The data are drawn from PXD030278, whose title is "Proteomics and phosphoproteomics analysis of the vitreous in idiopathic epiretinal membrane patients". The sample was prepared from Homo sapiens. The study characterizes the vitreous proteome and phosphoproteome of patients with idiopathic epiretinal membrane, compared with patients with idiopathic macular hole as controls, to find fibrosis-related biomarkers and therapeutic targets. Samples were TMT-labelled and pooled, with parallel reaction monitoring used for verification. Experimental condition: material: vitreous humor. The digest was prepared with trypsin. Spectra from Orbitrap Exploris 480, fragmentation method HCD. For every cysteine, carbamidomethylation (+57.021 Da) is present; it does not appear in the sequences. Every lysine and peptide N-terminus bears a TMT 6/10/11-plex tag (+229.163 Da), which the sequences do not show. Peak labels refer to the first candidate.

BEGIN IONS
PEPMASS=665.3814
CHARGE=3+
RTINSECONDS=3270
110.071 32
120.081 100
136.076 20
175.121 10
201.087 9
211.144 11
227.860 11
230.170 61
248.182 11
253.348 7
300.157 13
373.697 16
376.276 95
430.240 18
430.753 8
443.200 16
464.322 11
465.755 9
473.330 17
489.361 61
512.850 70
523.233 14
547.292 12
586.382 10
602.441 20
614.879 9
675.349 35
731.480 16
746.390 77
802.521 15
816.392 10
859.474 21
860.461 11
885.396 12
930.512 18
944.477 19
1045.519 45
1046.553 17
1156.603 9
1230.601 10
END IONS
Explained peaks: y1 376.276 | y2 489.361 | y3 602.441 | y4 731.480 | y5 802.521 | b3 547.292 | b4 675.349 | b5 746.390 | b6 859.474 | b7 930.512 | b8 1045.519 | internal-AE 201.087 | internal-LAD 300.157 | imm F 120.081 | cleaved tag 230.170
Sequence: TSEQALADFAELIK - very strong
Modified residues: only the fixed ones
Calculated monoisotopic mass: 1993.1138 Da
Precursor error: +4.3 ppm
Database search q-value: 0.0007
Neutral mass: 1993.122 Da
Cleavage: one end was not made by the enzyme